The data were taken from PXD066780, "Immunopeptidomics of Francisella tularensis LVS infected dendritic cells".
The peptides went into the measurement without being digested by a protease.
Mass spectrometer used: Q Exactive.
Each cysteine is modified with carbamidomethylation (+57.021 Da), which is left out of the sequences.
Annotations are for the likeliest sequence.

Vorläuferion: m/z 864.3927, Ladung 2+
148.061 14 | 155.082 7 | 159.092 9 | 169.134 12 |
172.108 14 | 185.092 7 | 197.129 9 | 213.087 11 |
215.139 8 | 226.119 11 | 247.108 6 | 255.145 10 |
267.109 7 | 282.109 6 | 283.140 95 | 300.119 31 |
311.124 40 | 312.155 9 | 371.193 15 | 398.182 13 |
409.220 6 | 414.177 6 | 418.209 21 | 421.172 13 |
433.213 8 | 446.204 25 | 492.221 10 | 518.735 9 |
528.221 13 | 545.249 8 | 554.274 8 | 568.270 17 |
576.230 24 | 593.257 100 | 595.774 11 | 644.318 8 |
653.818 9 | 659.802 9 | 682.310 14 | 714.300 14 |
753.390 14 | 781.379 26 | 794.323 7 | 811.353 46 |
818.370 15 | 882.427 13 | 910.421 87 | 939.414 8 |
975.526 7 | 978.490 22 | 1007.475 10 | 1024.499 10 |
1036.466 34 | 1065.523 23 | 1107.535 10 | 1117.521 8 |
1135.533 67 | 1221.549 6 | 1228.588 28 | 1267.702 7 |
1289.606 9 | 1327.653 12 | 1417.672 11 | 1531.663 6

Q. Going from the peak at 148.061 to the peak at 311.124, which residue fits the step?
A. A gap of 163.063 fits tyrosine (Y), residue mass 163.063.

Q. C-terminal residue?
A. Glutamate, symbol E.

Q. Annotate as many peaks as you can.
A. [(148.061, "y(1) +E"), (311.124, "y(2) +Y"), (593.257, "y(5) +PGQ"), (818.370, "y(7) +PQ"), (1531.663, "y(12)"), (197.129, "b(2) +VP"), (644.318, "b(5) +WNF"), (781.379, "b(6) +H"), (910.421, "b(7) +E"), (1007.475, "b(8) +P"), (1135.533, "b(9) +Q"), (568.270, "b(9)++"), (1289.606, "b(11) +PG"), (1417.672, "b(12) +Q"), (421.172, "y(3)-H2O"), (576.230, "y(5)-NH3"), (1117.521, "b(9)-H2O"), (169.134, "a(2)"), (882.427, "a(7)"), (1107.535, "a(9)"), (155.082, "internal PG"), (226.119, "internal PQ"), (267.109, "internal HE"), (283.140, "internal QPG"), (398.182, "internal PWN"), (414.177, "internal FHE"), (446.204, "internal PGQY"), (492.221, "internal HEPQ"), (528.221, "internal NFHE"), (545.249, "internal PWNF"), (682.310, "internal PWNFH"), (811.353, "internal PWNFHE"), (159.092, "immonium W")]

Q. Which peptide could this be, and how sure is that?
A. VPWNFHEPQPGQYE
ID confidence: 99%
Lower-ranked matches: none in contention

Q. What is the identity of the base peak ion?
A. Identity of m/z 593.257: y(5) - the last 5 residues (PGQYE), charge 1+.

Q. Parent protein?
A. Beta-galactosidase (Glb1, P23780, Mus musculus), residues 85 to 98 (other genes whose proteins hold it: 2).

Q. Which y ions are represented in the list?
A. y1, y2, y5, y7 and y12.

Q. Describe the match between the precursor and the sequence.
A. We calculate m/z 864.3943, so the error is -1.8 ppm.